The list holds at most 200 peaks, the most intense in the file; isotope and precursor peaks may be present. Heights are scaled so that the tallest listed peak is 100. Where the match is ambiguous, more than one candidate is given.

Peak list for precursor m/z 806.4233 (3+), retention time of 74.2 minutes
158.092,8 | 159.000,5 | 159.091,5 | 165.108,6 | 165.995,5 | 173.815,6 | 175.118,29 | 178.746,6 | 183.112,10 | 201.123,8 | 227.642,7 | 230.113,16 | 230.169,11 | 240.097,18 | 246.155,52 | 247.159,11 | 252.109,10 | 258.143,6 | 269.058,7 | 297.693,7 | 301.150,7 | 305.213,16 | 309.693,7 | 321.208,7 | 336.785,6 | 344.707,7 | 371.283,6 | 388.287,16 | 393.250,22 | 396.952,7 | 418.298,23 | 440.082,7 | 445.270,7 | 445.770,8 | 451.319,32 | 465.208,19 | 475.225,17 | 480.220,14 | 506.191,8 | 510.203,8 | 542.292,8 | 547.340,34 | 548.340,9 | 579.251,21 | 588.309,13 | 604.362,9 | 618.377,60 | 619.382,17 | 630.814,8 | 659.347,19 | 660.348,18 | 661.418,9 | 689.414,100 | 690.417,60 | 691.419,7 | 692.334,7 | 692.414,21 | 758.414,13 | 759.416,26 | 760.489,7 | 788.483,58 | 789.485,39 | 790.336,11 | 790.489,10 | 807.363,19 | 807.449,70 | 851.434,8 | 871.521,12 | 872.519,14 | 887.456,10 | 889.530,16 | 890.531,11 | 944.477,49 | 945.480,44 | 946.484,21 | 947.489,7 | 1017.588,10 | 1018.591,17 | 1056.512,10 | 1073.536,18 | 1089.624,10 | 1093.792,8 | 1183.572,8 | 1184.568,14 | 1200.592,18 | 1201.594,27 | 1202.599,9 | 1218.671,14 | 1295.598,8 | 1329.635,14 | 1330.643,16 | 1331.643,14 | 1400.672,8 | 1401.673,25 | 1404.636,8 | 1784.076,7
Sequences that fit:
- [+304.2071]-LEAAVTQAEQQGEVALNDAR: confident, 99%
Modifications: a TMTpro tag on the N-terminus; Elemental formula: C95[13C]7H170N28[15N]2O37; Monoisotopic mass: 2416.2519 Da; Error: -1.6 ppm; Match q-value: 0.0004; Neutral mass: 2416.248 Da
Fragment assignments: y1-NH3 = 158.09, y1 = 175.12, internal VT-H2O = 183.11, internal VT = 201.12, internal TQ = 230.11, y2 = 246.16, y2 isotope = 247.16, internal TQA = 301.15, tag ion = 305.21, b1 = 418.30, y4 = 475.23, b2 = 547.34, b2 isotope = 548.34, y5 = 588.31, b3 = 618.38, b3 isotope = 619.38, y6 = 659.35, a4 = 661.42, b4 = 689.41, b4 isotope = 690.42, b4 2nd isotope = 691.42, y7 = 758.41, a5 = 760.49, b5 = 788.48, b5 isotope = 789.49, b5 2nd isotope = 790.49, b6-H2O = 871.52, b6-H2O isotope = 872.52, y8 = 887.46, b6 = 889.53, b6 isotope = 890.53, y9 = 944.48, y9 isotope = 945.48, y9 2nd isotope = 946.48, y9 3rd isotope = 947.49, b7 = 1017.59, y11-NH3 = 1183.57, y11 = 1200.59, y12 = 1329.64, y12 isotope = 1330.64, y12 2nd isotope = 1331.64, y13 = 1400.67

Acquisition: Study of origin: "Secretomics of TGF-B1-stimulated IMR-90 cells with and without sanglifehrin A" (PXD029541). Source organism: Homo sapiens. The study asks whether the natural product sanglifehrin A, which targets the collagen chaperone cyclophilin B, reduces collagen secretion by activated myofibroblasts. The secreted proteins of TGF-beta1-stimulated IMR-90 lung fibroblasts, with and without sanglifehrin A, were profiled by TMT-labelled quantitative proteomics. Each run holds a fraction of one multiplexed pool. Recorded for this sample: strain: IMR-90; material: lung fibroblast culture supernatant (secretome); method: TMT multiplexed, Orbitrap Fusion Lumos; extract: tryptic peptides. enzyme=trypsin.